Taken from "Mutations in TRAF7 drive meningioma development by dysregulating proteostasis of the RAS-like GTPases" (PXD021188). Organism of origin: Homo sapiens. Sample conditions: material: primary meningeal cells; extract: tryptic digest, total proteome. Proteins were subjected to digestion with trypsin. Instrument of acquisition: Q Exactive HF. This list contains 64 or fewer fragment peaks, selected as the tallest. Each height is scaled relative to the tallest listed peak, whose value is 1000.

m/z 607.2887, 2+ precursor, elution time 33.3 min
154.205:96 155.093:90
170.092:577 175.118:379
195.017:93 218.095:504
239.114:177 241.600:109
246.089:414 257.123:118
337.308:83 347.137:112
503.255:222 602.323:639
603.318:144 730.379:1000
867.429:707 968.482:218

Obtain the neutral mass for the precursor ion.
Take the m/z, subtract 1.00728, multiply what remains by 2, and you get 1212.563 Da.

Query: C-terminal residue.
It is arginine (R).

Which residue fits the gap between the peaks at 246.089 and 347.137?
The peaks are 101.048 apart, matching threonine (T) with residue mass 101.048.

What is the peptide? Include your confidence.
1. NMTHQVQAER, high, 99%

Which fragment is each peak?
- 730.379: y6
- 867.429: y7
- 602.323: y5
- 218.095: a2
- 246.089: b2
- 175.118: y1
- 503.255: y4
- 968.482: y8
- 239.114: int TH
- 347.137: b3

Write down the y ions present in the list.
y1, y4, y5, y6, y7 and y8.

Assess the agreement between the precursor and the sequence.
The m/z should be 607.2908 in theory, so the error is -3.4 ppm.

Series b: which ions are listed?
b2 and b3.